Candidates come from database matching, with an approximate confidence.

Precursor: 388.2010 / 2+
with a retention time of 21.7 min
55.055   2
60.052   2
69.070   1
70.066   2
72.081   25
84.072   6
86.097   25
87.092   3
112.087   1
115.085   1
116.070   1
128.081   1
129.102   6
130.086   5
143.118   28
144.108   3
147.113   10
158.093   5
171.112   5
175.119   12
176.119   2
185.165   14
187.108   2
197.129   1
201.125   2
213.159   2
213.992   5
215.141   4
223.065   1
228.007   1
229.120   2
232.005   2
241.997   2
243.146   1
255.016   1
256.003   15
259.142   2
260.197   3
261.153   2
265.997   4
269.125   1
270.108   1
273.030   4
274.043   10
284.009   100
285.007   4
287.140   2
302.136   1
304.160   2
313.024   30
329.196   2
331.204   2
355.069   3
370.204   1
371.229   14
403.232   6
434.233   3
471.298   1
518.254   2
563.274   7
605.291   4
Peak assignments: y1 +R at 175.119; y2 +E at 304.160; y3 +V at 403.232; y4 +D at 518.254; y5 +S at 605.291; b2 +AV at 171.112; y1-NH3 at 158.093; y2-NH3 at 287.140; a2 at 143.118; int(VSD) at 302.136; imm. V at 72.081; imm. R-NH3 at 112.087
Possible sequences:
1. AVSDVER (prob. 98%)
Modified residues: none; Molecular formula: C31H54N10O13; Calculated mass: 774.3872 Da; Precursor error: +0.3 ppm; Matched intensity: 23%; Cleavages seen: 5 of 6; Source protein: Phosphate-specific transport system accessory protein PhoU (SPD_1227, A0A0H2ZMB2); Protein's organism: Streptococcus pneumoniae; Order not shown by the fragments: A1-V2

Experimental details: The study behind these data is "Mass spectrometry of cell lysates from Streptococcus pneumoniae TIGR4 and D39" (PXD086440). Species in the dataset: Streptococcus pneumoniae TIGR4 and Streptococcus pneumoniae D39. Recorded for this sample: strain: D39; genotype: wild type; material: cell lysate; extract: size-exclusion fractions 4-5, >10 kDa, SDS-PAGE band. Protease: trypsin. What were the spectra measured on? Q Exactive HF.